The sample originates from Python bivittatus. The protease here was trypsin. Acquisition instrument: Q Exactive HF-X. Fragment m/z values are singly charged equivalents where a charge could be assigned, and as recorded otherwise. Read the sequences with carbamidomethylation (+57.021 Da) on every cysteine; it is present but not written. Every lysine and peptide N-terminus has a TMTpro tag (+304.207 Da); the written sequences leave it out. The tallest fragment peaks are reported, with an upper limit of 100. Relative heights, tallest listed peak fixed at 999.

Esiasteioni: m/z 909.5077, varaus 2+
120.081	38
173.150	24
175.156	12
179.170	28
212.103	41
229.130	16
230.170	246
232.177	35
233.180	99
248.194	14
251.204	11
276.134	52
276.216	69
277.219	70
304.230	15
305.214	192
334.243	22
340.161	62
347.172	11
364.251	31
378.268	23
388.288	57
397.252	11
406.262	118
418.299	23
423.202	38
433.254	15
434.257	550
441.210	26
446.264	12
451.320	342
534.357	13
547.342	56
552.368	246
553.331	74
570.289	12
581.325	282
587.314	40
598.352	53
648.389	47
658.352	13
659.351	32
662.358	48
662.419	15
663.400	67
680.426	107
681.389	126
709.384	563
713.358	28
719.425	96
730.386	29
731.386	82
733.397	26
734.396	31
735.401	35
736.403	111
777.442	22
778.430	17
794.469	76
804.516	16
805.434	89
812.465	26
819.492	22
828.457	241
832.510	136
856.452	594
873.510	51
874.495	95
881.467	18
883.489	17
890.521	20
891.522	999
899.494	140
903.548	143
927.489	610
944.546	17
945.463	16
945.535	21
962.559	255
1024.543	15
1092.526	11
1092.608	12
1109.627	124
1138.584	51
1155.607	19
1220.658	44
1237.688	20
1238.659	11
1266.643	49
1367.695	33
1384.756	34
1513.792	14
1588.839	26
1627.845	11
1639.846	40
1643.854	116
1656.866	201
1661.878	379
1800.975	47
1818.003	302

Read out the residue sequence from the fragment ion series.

Precursor m/z = 909.5077, charge = 2+, neutral mass = 1817.001 Da.

y ladder, read from the C-terminal end, beginning with water plus a proton (19.018):
y1 451.320: +432.302 = K(+304.21)
y2 552.368: +101.048 = T
y3 680.426: +128.058 = Q
y4 794.469: +114.043 = N
y5 891.522: +97.053 = P
y6 962.559: +71.037 = A
y7 1109.627: +147.068 = F
y8 1237.688: +128.061 = Q
y9 1384.756: +147.068 = F
Final y -> MH+: 433.25 = E with the terminal +304.21

Here is the b series, read from the N-terminus and starting from a proton (1.007):
b1 434.257: +433.250 = E with the terminal +304.21
b2 581.325: +147.068 = F
b3 709.384: +128.059 = Q
b4 856.452: +147.068 = F
b5 927.489: +71.037 = A
b6 1024.543: +97.054 = P
b7 1138.584: +114.041 = N
b8 1266.643: +128.059 = Q
b9 1367.695: +101.052 = T
Gap between the last b ion and the whole peptide (MH+, less water): 432.30 = K(+304.21)

The peptide EFQFAPNQTK is the match, with a theoretical mass of 1816.997 Da.

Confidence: 99%
Fragment ions: y1 +K at 451.320; y2 +T at 552.368; y3 +Q at 680.426; y4 +N at 794.469; y5 +P at 891.522; y5++ at 446.264; y6 +A at 962.559; y7 +F at 1109.627; y8 +Q at 1237.688; y9 +F at 1384.756; b1 +E at 434.257; b2 +F at 581.325; b3 +Q at 709.384; b4 +F at 856.452; b5 +A at 927.489; b6 +P at 1024.543; b7 +N at 1138.584; b8 +Q at 1266.643; b9 +T at 1367.695; y2-H2O at 534.357; y3-H2O at 662.419; y3-NH3 at 663.400; y4-NH3 at 777.442; y5-H2O at 873.510; y5-NH3 at 874.495; y6-H2O at 944.546; y6-NH3 at 945.535; y7-NH3 at 1092.608; y8-NH3 at 1220.658; a1 at 406.262; a2 at 553.331; a3 at 681.389; a4 at 828.457; a5 at 899.494; precursor at 1818.003; int. PN at 212.103; int. FQ at 276.134; int. PNQ at 340.161; int. QFA at 347.172; int. FQF at 423.202; int. PNQT at 441.210; Imm-F at 120.081; tag ion at 305.214